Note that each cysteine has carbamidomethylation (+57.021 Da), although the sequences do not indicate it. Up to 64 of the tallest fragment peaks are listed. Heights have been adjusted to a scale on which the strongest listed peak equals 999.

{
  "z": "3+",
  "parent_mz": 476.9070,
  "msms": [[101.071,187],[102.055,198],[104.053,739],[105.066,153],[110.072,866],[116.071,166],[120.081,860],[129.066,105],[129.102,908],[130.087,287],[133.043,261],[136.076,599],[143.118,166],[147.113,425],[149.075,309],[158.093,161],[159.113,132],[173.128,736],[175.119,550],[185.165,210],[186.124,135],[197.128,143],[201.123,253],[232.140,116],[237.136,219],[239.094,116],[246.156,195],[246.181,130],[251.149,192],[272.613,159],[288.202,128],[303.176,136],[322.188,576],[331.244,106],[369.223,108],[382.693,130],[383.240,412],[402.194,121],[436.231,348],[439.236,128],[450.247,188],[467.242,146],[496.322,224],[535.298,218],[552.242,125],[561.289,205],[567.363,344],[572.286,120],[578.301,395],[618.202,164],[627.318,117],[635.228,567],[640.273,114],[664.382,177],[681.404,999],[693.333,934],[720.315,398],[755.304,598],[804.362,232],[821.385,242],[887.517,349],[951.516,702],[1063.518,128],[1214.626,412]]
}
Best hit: CKECGINALHVK
Match probability: 0.99
Other candidates: none found
Modified residues: only the fixed ones
Elemental formula: C59H101N19O18S2
Calculated monoisotopic mass: 1427.7013 Da
Precursor error: -1.5 ppm
Bond coverage: 7 of 11
Species: Trypanosoma brucei
Observed mass: 1427.699 Da
Residues the ladder does not order: C1-G5
Matched peaks: y1 +K = 147.113 | y2 +V = 246.181 | y3 +H = 383.240 | y4 +L = 496.322 | y5 +A = 567.363 | y6 +N = 681.404 | b5 = 635.228 | y1-H2O = 129.102 | y1-NH3 = 130.087 | y6-NH3 = 664.382 | b5-NH3 = 618.202 | a1 = 133.043 | ALH internal = 322.188 | NALH internal = 436.231 | E immonium = 102.055 | H immonium = 110.072

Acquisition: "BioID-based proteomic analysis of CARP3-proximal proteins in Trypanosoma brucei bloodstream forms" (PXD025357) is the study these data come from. The sample comes from Trypanosoma brucei. Proteolytic enzyme: trypsin. Data acquired on Q Exactive. The peak lists were processed by MaxQuant, which moves fragments of known charge to their 1+ m/z.